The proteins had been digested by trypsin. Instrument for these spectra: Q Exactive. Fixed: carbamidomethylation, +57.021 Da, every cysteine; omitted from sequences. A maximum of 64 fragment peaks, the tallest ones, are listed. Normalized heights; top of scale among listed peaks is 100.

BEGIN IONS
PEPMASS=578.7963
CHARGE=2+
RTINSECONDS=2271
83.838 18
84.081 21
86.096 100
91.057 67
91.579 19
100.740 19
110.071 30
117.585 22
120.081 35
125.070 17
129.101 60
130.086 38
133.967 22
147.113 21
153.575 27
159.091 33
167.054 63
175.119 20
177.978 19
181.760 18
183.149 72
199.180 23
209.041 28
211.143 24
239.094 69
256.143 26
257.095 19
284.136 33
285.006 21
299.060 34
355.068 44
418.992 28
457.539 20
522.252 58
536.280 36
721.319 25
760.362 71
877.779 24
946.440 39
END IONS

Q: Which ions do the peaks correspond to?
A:
  147.113 y1
  536.280 y5
  760.362 y7
  946.440 y8
  522.252 y9²⁺
  211.143 b2
  129.101 y1-H2O
  130.086 y1-NH3
  183.149 a2
  256.143 PW-CO internal
  284.136 PW internal
  84.081 imm(K-NH3)
  86.096 imm(L/I)
  110.071 imm(H)
  120.081 imm(F)
  159.091 imm(W)

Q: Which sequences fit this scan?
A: LPWSHGNAFK 99%

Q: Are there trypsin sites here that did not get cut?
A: No site was missed.

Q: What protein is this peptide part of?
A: Uncharacterized protein (NITMOv2_1154, A0A0K2G9G9), residues 274 to 283.